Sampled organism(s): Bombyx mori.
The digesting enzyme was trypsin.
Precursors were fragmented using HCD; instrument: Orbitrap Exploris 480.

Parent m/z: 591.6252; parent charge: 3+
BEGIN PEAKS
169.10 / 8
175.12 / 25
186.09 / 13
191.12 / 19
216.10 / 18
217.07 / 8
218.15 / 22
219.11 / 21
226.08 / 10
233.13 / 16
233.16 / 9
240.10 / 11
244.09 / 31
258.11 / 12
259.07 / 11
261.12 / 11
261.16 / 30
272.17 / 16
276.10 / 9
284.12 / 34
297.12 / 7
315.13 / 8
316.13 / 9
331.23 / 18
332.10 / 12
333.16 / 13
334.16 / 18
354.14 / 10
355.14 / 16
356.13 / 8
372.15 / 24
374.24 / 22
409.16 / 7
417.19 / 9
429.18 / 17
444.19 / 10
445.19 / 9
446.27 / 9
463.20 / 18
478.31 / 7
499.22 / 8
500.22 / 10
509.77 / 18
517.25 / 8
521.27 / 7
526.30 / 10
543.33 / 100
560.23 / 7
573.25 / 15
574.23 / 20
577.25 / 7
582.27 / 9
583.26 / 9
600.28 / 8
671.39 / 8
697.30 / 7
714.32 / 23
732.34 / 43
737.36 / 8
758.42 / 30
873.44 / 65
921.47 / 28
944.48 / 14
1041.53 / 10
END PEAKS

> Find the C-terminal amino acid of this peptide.
It is arginine (R).

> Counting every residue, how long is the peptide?
Residues: 17.

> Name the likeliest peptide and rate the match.
QM(ox)LGATNPADSQPGTIR - very strong

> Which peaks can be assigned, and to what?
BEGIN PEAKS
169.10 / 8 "int(PA)"
175.12 / 25 "y1+"
186.09 / 13 "unassigned"
191.12 / 19 "unassigned"
216.10 / 18 "int(TN)"
217.07 / 8 "unassigned"
218.15 / 22 "unassigned"
219.11 / 21 "unassigned"
226.08 / 10 "unassigned"
233.13 / 16 "unassigned"
233.16 / 9 "unassigned"
240.10 / 11 "unassigned"
244.09 / 31 "unassigned"
258.11 / 12 "unassigned"
259.07 / 11 "b2-NH3+"
261.12 / 11 "unassigned"
261.16 / 30 "unassigned"
272.17 / 16 "y5++"
276.10 / 9 "b2+"
284.12 / 34 "int(PAD)"
297.12 / 7 "unassigned"
315.13 / 8 "unassigned"
316.13 / 9 "unassigned"
331.23 / 18 "unassigned"
332.10 / 12 "unassigned"
333.16 / 13 "unassigned"
334.16 / 18 "unassigned"
354.14 / 10 "unassigned"
355.14 / 16 "unassigned"
356.13 / 8 "unassigned"
372.15 / 24 "unassigned"
374.24 / 22 "unassigned"
409.16 / 7 "unassigned"
417.19 / 9 "unassigned"
429.18 / 17 "b4-NH3+"
444.19 / 10 "unassigned"
445.19 / 9 "unassigned"
446.27 / 9 "y4+"
463.20 / 18 "unassigned"
478.31 / 7 "unassigned"
499.22 / 8 "unassigned"
500.22 / 10 "b5-NH3+"
509.77 / 18 "unassigned"
517.25 / 8 "b5+"
521.27 / 7 "y10++"
526.30 / 10 "y5-NH3+"
543.33 / 100 "y5+"
560.23 / 7 "unassigned"
573.25 / 15 "unassigned"
574.23 / 20 "unassigned"
577.25 / 7 "unassigned"
582.27 / 9 "unassigned"
583.26 / 9 "unassigned"
600.28 / 8 "b6-H2O+"
671.39 / 8 "y6+"
697.30 / 7 "unassigned"
714.32 / 23 "b7-H2O+"
732.34 / 43 "b7+"
737.36 / 8 "unassigned"
758.42 / 30 "y7+"
873.44 / 65 "y8+"
921.47 / 28 "unassigned"
944.48 / 14 "y9+"
1041.53 / 10 "y10+"
END PEAKS

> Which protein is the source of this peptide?
Nucleoside diphosphate kinase (100101186, Q1HPI5), residues 91 to 107.

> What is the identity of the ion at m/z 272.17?
At m/z 272.17: y5++, corresponding to the last 5 residues (PGTIR), charge 2+.

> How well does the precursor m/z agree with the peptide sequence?
Calculated m/z 591.6247 implies an error of +0.8 ppm.

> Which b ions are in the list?
b2, b5 and b7.